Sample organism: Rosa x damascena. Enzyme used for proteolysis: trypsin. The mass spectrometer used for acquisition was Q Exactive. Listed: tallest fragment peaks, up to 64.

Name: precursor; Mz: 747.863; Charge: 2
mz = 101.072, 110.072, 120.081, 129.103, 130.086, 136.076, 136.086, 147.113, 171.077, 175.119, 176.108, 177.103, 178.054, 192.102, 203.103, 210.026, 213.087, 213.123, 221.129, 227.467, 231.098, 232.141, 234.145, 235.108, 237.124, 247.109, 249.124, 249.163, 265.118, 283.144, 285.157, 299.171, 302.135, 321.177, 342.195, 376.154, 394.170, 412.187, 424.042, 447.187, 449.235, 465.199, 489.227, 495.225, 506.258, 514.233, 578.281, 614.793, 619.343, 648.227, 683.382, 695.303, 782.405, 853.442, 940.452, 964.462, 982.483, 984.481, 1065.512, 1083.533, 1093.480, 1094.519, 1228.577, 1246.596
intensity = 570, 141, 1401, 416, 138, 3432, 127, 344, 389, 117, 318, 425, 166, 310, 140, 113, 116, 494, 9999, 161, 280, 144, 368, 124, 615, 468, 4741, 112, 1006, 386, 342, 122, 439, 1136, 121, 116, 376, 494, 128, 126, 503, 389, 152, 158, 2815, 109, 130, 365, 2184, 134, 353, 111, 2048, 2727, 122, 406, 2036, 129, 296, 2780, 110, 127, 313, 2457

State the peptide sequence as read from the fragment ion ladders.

The precursor appears at m/z 747.863 with charge 2+; its neutral mass is 1493.711 Da.

y series | from C-terminus | start H2O + H+ (19.018):
y1 147.113: +128.095 = K
y2 234.145: +87.032 = S
y3 321.177: +87.032 = S
y4 449.235: +128.058 = Q
y5 506.258: +57.023 = G
y6 619.343: +113.085 = L/I
y7 782.405: +163.062 = Y
y8 853.442: +71.037 = A
y9 982.483: +129.041 = E
y10 1083.533: +101.050 = T
y11 1246.596: +163.063 = Y
How far from the last y ion to MH+? 248.12 = a gap consistent with F + T

b series read N-terminus first; origin at a proton (1.007):
b2 249.124: +248.117 = a gap consistent with F + T
b3 412.187: +163.063 = Y

That gives {248.117}YTEAYLGQSSK; these steps do not settle the rest. L = Leu or Ile.

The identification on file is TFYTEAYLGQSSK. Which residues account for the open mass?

- TF: calculated 248.116, observed 248.117
Peptide mass: 1493.704 Da (calculated).

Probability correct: 99%
Fragment annotation: 101.072 imm Q, 120.081 imm F, 129.103 y1-18, 130.086 y1-17, 136.076 imm Y, 147.113 y1, 203.103 TE-28 internal, 213.087 TE-18 internal, 221.129 a2, 231.098 TE internal, 234.145 y2, 235.108 AY internal, 237.124 YT-28 internal, 247.109 YT-18 internal, 249.124 b2, 265.118 YT internal, 299.171 LGQ internal, 302.135 TEA internal, 321.177 y3, 412.187 b3, 449.235 y4, 465.199 YTEA internal, 489.227 y5-17, 495.225 b4-18, 506.258 y5, 614.793 y11-18^2, 619.343 y6, 695.303 b6-18, 782.405 y7, 853.442 y8, 982.483 y9, 1083.533 y10, 1228.577 y11-18, 1246.596 y11